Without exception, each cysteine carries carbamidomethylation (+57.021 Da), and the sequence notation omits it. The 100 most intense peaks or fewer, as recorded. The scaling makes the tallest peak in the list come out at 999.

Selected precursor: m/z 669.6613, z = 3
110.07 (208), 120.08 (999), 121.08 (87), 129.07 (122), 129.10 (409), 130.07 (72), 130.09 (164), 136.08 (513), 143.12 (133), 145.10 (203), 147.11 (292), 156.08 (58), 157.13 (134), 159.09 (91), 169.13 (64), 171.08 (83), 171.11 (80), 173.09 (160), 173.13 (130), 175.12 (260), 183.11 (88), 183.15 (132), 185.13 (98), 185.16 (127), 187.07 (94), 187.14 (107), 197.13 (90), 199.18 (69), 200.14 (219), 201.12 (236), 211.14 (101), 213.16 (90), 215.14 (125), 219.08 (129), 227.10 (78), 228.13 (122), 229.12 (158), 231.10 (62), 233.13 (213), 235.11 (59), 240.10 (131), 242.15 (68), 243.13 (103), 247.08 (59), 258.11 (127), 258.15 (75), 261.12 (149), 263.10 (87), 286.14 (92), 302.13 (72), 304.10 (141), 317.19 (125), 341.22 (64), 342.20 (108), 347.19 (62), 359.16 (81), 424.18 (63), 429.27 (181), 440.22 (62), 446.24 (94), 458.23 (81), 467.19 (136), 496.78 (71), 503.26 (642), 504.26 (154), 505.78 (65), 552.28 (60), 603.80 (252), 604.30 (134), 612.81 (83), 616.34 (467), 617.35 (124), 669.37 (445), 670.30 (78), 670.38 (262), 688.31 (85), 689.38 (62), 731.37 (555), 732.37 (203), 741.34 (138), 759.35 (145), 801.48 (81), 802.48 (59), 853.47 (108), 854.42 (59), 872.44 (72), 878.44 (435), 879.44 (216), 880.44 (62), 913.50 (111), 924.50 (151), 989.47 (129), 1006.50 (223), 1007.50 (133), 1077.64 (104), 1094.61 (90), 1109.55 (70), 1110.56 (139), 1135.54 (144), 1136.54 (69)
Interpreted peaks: 175.12 [y1] | 317.19 [y3] | 446.24 [y4] | 503.26 [y5] | 616.34 [y6] | 731.37 [y7] | 878.44 [y8] | 1006.50 [y9] | 1135.54 [y10] | 173.09 [b2] | 359.16 [b4] | 458.23 [b5] | 759.35 [b8] | 872.44 [b9] | 989.47 [y9-NH3] | 440.22 [b5-H2O] | 741.34 [b8-H2O] | 854.42 [b9-H2O] | 145.10 [a2] | 240.10 [internal-AGE-H2O] | 258.11 [internal-AGE] | 286.14 [internal-GEV] | 302.13 [internal-TEA] | 120.08 [Imm-F] | 121.08 [Imm-F 13C] | 504.26 [y5 13C] | 617.35 [y6 13C] | 732.37 [y7 13C] | 879.44 [y8 13C] | 880.44 [y8 13C2] | 1007.50 [y9 13C] | 1136.54 [y10 13C]
Assignment: TAGEVTEALEQFDLGEAAR
Estimated confidence: 99%
Molecular formula: C85H135N23O33 | Calculated monoisotopic mass: 2005.9593 Da | Precursor error: +1.4 ppm | Share of listed intensity explained: 43% | Bond coverage: 13 of 18 | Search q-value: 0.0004 | Precursor neutral mass: 2005.962 Da | Residues whose order the peaks leave open: T1-A2, G3-E4, T6-A8

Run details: Digestion was done with trypsin. The spectra come from Orbitrap Exploris 480, and fragmentation was by HCD.